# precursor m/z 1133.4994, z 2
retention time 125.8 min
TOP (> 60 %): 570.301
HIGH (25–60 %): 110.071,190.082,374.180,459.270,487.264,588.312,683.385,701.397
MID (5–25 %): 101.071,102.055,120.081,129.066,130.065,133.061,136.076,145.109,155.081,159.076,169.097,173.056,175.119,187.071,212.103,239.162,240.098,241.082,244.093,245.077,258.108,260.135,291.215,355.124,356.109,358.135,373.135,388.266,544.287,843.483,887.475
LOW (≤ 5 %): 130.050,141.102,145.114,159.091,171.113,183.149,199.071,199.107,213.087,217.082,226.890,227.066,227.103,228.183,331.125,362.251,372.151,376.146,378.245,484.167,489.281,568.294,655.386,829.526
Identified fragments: y1 = 133.061; y2 = 190.082; y4 = 376.146; b1 = 260.135; b2 = 374.180; b3 = 487.264; b4 = 588.312; b5 = 701.397; b6 = 887.475; y2-NH3 = 173.056; y4-H2O = 358.135; b4-H2O = 570.301; b5-H2O = 683.385; a3 = 459.270; int(AG) = 129.066; int(GE-CO) = 159.076; int(GE) = 187.071; int(DE-CO) = 217.082; int(DE-H2O) = 227.066; int(EAG-H2O) = 240.098; int(DQ) = 244.093; int(DE) = 245.077; int(EAG) = 258.108; int(SDQ) = 331.125; int(QDE-H2O) = 355.124; int(DQQ) = 372.151; int(QDE) = 373.135; imm. Q = 101.071; imm. E = 102.055; imm. W = 159.091; intact tag = 145.109
Plausible peptides: {"(+144.10)-DNLTLWTSDQQDEEAGEGN": "firm, 99%"}
Calculated monoisotopic mass: 2264.9791 Da; Error: +2.3 ppm; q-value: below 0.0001; From protein: 14-3-3 protein eta (Ywhah, P68510); Location: 228-246; Taxon: Mus musculus

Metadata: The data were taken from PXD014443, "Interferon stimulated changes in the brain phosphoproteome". The sample was obtained from Mus musculus. Enzyme: trypsin. Spectra from Q Exactive.